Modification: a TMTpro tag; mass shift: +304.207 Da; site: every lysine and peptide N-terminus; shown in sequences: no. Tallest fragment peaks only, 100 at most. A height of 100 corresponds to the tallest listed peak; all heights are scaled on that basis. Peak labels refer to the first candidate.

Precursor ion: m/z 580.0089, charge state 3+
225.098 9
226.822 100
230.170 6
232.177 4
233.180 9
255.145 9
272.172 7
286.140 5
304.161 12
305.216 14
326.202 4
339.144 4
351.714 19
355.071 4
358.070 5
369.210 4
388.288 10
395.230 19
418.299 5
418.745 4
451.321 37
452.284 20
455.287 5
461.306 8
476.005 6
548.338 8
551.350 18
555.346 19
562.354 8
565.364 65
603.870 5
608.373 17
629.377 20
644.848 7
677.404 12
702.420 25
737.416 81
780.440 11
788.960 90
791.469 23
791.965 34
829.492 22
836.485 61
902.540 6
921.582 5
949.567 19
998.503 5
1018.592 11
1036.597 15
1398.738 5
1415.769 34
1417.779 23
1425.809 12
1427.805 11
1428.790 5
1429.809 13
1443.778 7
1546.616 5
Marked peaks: y1+ +K at 451.321, y2+ +N at 565.364, y3+ +H at 702.420, y3++ at 351.714, y4++ +S at 395.230, y5+ +L at 902.540, b1+ +F at 452.284, b2+ +V at 551.350, b3+ +G at 608.373, b4+ +E at 737.416, b5+ +V at 836.485, b6+ +L at 949.567, b7+ +S at 1036.597, y2-NH3+ at 548.338, b7-H2O+ at 1018.592, internal-SH at 225.098, internal-VGE at 286.140, internal-SHN at 339.144, intact tag at 305.216
Peptide matches: {"FVGEVLSHNK": "near certain"}
Formula: C67[13C]14H130N16[15N]4O21
Calculated mass: 1737.0070 Da
Bond coverage: 9 of 9
Source protein: Agmatinase (speB, Q6MHV0)
Location: 109-118
Taxon: Bdellovibrio bacteriovorus
Precursor neutral mass: 1737.005 Da
Residues the ladder does not order: none

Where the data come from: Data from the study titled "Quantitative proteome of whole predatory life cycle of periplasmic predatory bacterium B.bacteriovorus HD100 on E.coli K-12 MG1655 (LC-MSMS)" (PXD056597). Derived from Bdellovibrio bacteriovorus HD100. The sample: strain: HD100 and K-12 MG1655; material: cell pellet; genotype: wild type; medium: Ca/HEPES buffer. The protein sample was treated with trypsin for digestion. The instrument in this experiment was Orbitrap Fusion Lumos.